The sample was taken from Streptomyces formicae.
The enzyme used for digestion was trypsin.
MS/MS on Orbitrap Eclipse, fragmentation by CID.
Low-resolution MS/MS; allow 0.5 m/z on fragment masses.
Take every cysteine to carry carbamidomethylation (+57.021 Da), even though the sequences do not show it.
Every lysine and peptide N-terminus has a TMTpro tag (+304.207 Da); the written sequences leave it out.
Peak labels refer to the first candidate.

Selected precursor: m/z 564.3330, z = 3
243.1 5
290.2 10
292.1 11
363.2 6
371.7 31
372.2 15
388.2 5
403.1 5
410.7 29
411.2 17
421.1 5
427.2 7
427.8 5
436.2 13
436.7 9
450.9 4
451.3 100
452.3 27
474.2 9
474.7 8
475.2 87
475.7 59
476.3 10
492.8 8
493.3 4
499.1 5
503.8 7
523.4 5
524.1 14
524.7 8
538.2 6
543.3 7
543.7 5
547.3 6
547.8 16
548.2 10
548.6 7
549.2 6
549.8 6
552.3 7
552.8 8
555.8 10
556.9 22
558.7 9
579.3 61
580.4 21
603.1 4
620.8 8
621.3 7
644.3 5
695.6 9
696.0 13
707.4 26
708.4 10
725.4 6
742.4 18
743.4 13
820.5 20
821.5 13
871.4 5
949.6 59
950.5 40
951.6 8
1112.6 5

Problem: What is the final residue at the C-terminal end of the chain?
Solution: K, lysine.

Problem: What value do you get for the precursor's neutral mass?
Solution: Neutral mass: 1689.977 Da; formula: (m/z − 1.00728) × 3.

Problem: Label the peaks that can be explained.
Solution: 290.2 y2^2+; 371.7 y3^2+; 410.7 b5^2+; 427.2 y4-H2O^2+; 436.2 y4^2+; 451.3 y1; 452.3 y1 iso1; 475.2 b6^2+; 492.8 y5^2+; 493.3 b2; 547.8 b7-H2O^2+; 556.9 b7^2+; 579.3 y2; 580.4 y2 iso1; 620.8 b8^2+; 707.4 b4; 708.4 b4 iso1; 725.4 y3-NH3; 742.4 y3; 820.5 b5; 821.5 b5 iso1; 871.4 y4; 949.6 b6; 950.5 b6 iso1; 1112.6 b7

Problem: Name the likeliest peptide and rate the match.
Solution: STTIIEYQK
Confidence in the match: almost certain, 99%

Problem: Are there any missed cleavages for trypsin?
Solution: No missed sites.